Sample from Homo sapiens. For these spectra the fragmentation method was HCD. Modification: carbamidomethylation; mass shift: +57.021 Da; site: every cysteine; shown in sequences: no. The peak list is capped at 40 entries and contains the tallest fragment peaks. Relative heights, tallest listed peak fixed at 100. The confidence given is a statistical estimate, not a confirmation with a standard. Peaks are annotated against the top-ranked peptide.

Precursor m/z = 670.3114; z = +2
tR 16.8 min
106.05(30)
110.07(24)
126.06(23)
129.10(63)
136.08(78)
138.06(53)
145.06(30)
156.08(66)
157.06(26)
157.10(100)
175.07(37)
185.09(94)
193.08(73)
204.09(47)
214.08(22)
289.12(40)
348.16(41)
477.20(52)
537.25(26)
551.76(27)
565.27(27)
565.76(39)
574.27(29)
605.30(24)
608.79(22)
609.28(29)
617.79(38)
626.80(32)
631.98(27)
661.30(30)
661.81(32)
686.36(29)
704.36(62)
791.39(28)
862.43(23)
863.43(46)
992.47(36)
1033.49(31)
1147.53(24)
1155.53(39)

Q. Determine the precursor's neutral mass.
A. Multiplying (m/z − 1.00728) by 2 gives a neutral mass of 1338.608 Da.

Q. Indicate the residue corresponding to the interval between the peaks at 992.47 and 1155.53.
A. Gap of 163.06 observed, consistent with residue mass 163.06 for tyrosine (Y).

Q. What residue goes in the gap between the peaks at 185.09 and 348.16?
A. The step is 163.07; tyrosine (Y) has residue mass 163.06 and matches it.

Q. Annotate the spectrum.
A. a2 157.10 | b2 185.09 | Y immonium 136.08 | y2 193.08 | b6 704.36 | b4 477.20 | y10 863.43 | b3 348.16 | y4-H2O 289.12 | y12 1155.53 | b12-NH3++ 565.76 | b13++ 617.79 | y2-H2O 175.07 | y11 992.47 | prec-H2O++ isotope 661.81 | y13++ 626.80 | b10 1033.49 | int(GS) 145.06 | prec-H2O++ 661.30 | y1 106.05 | b6-H2O 686.36 | b12++ 574.27 | b13-NH3++ 609.28 | b7 791.39 | b12-H2O++ 565.27 | b11-NH3++ 537.25 | b5 605.30 | b12 1147.53 | b8 862.43 | b13-H2O++ 608.79

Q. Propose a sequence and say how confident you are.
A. SPYEKVSAGNGGSS
Match probability: 99%

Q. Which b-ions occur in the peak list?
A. b2, b3, b4, b5, b6, b7, b8, b10, b12 and b13.